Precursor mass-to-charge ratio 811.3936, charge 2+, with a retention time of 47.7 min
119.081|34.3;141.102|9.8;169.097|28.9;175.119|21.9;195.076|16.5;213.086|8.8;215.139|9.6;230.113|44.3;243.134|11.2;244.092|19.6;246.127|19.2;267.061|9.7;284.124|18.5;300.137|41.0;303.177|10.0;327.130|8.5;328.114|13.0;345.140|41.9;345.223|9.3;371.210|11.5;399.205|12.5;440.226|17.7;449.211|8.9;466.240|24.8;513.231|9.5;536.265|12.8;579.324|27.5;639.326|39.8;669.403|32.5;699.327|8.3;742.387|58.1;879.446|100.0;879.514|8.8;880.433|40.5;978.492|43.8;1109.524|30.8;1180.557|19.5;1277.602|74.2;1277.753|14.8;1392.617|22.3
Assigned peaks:
* 141.102 = int PA-CO
* 169.097 = int PA
* 175.119 = y1
* 213.086 = b2-NH3
* 230.113 = b2
* 244.092 = int QD
* 284.124 = int DPA
* 300.137 = int PAM
* 303.177 = y2
* 327.130 = b3-H2O
* 328.114 = b3-NH3
* 345.140 = b3
* 399.205 = int PAMV
* 440.226 = y6++
* 449.211 = y3-NH3
* 466.240 = y3
* 513.231 = b5
* 536.265 = int PAMVH
* 579.324 = y4
* 639.326 = y10++
* 699.327 = int PAMVHY
* 742.387 = y5
* 879.446 = y6
Hits:
#1 TQDPAMVHYIYQR (firm, 99%)
Mods: none
Chemical formula: C72H108N20O21S
Error: +0.5 ppm
Taxon: Homo sapiens

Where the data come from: The sample comes from Homo sapiens. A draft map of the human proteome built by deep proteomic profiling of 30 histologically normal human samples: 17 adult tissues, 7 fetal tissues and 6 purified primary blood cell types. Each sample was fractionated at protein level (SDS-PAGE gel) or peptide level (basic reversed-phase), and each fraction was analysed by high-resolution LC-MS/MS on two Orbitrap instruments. Conditions of this sample: clinical group: histologically normal; time: adult; material: ovary; extract: basic reversed-phase peptide fractionation; method: basic reversed-phase fractionation, LTQ Orbitrap Elite; fraction: 09. Fragmentation: HCD.